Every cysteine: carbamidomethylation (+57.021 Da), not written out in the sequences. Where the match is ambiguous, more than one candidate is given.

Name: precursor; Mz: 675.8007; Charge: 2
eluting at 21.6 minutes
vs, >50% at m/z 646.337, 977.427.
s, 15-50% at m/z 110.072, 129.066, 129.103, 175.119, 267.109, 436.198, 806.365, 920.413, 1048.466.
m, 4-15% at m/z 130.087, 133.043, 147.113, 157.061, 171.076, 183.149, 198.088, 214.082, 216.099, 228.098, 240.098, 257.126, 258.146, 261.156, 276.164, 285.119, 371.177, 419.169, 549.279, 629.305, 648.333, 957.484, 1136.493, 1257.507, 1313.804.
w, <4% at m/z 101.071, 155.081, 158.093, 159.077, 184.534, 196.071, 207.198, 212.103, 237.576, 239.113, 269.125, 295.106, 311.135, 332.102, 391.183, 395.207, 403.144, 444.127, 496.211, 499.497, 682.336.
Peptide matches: {"AGSSAGNCPICTR": "99%"}
Mods: only the fixed ones | Monoisotopic mass: 1349.5816 Da | Error: +3.9 ppm | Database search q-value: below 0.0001 | Observed mass: 1349.587 Da
Annotation: 646.337 y_5, 977.427 y_8, 806.365 y_6, 1048.466 y_9, 436.198 y_3, 175.119 y_1, 129.066 b_2, 920.413 y_7, 276.164 y_2, 285.119 b_4-18, 198.088 b_3-18, 419.169 y_3-17, 216.099 b_3, 371.177 int CPI, 549.279 y_4, 133.043 Imm-C(cam), 629.305 y_5-17, 158.093 y_1-17, 101.071 a_2, 159.077 int SA, 332.102 int GNC

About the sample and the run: Conditions of this sample: material: cell pellet. The digest was prepared with trypsin. Tandem mass spectra were obtained on Q Exactive.